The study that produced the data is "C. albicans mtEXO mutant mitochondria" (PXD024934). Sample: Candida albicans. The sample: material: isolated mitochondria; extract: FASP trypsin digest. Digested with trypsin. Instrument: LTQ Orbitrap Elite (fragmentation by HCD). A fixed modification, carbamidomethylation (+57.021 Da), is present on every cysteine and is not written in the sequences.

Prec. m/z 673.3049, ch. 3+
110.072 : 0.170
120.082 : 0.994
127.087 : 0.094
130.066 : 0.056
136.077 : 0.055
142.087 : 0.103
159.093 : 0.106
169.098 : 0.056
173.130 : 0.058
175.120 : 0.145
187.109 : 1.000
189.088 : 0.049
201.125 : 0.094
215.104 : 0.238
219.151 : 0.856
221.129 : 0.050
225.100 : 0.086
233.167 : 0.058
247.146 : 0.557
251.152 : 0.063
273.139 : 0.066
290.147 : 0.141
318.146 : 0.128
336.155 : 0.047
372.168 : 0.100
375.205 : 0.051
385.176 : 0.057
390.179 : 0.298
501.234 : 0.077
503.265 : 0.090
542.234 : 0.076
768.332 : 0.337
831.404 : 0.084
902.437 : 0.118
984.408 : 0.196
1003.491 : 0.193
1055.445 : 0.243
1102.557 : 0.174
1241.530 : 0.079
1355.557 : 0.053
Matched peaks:
- y1 +R, 175.120
- y2 +D, 290.147
- y4 +HD, 542.234
- y6 +PE, 768.332
- y8 +SE, 984.408
- y9 +A, 1055.445
- y10 +W, 1241.530
- b2 +DV, 215.104
- b4-H2O, 385.176
- a2, 187.109
- internal-ST, 189.088
- internal-STF-H2O, 318.146
- internal-STF, 336.155
- internal-NWA, 372.168
- internal-FLN, 375.205
- imm(H), 110.072
- imm(F), 120.082
- imm(W), 159.093
Match: DVSTFLNWASEPEHDDR - 0.99
PTMs: none; Elemental formula: C87H124N24O32; Precursor error: +5.7 ppm; Cleavages seen: 8 of 16; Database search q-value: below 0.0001; Protein: Cytochrome b-c1 complex catalytic subunit, mitochondrial (CYT1, A0A1D8PHA3); Taxon: Candida albicans; Measured neutral mass: 2016.893 Da; Order not shown by the fragments: D1-V2, S3-N7, S10-E11, P12-E13, H14-D15